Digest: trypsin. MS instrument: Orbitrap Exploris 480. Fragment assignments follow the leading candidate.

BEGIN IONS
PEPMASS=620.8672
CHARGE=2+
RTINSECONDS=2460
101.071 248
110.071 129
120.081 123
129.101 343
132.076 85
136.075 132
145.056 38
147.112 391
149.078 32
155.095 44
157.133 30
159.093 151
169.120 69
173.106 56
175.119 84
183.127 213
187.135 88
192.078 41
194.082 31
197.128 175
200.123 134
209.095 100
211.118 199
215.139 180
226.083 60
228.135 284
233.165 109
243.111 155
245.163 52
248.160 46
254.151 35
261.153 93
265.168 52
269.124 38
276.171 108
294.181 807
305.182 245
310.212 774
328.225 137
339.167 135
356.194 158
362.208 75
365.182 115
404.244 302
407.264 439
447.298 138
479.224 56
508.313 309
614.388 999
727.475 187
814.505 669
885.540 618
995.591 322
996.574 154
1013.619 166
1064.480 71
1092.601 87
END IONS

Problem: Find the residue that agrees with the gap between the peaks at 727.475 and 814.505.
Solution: For a gap of 87.030, the match is serine (S), with residue mass 87.032.

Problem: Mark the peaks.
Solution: y1 = 147.11, y6 = 614.39, y7 = 727.48, y8 = 814.51, y9 = 885.54, b2 = 228.14, b3 = 356.19, y1-18 = 129.10, y10-18 = 995.59, y10-17 = 996.57, b3-17 = 339.17, Q immonium = 101.07

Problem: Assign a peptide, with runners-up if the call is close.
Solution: LNQASLPIIGSK (very high)

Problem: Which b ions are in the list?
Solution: b2 and b3.

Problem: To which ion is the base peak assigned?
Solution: For m/z 614.388, the assignment is y6: the last 6 residues (PIIGSK), charge 1+.

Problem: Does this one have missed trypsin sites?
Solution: Zero missed sites.